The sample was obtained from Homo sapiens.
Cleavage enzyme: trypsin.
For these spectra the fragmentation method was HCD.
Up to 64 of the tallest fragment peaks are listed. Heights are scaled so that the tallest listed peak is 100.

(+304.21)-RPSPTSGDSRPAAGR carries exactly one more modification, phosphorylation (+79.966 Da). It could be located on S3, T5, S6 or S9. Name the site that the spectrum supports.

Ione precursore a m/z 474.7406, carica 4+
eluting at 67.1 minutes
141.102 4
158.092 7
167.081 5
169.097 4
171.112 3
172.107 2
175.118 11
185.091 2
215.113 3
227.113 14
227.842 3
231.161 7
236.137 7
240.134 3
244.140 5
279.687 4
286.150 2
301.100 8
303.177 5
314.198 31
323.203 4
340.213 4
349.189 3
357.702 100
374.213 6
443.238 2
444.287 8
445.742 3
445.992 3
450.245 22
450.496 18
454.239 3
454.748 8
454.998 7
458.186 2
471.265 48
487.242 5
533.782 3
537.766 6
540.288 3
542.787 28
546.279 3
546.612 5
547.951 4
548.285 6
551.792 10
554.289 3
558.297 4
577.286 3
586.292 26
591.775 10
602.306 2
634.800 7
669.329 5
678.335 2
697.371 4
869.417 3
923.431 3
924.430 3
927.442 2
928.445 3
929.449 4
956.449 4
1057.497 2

(+304.21)-RPS(+79.97)PTSGDSRPAAGR, with S3 as the site. The evidence from y11++ at 537.766 and y12++ at 586.292 fits S3 and not T5. The fragment evidence, y10++ at 487.242, y11++ at 537.766 and y12++ at 586.292, agrees with S3 but not with S6. Ion(s) y7++ at 357.702, y12++ at 586.292 and b8++ at 591.775: match for S3, no match for S9.

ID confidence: high
Peak annotations: 175.118 [y1], 303.177 [y3], 374.213 [y4], 471.265 [y5], 236.137 [y5++], 357.702 [y7++], 487.242 [y10++], 537.766 [y11++], 586.292 [y12++], 231.161 [b1++], 279.687 [b2++], 591.775 [b8++], 158.092 [y1-NH3], 215.113 [y2-NH3], 286.150 [y3-NH3], 454.239 [y5-NH3], 349.189 [y7-NH3++], 869.417 [y9-NH3], 956.449 [y10-NH3], 1057.497 [y11-NH3], 577.286 [y12-H2O++], 669.329 [y14-H3PO4++], 314.198 [b3-H3PO4++], 542.787 [b8-H3PO4++], 697.371 [a3], 450.245 [p-H3PO4++++], 141.102 [int. PA-CO], 169.097 [int. PA], 240.134 [int. PAA], 244.140 [int. SR], 458.186 [int. PTSGD], 450.496 [p-H3PO4++++ iso1]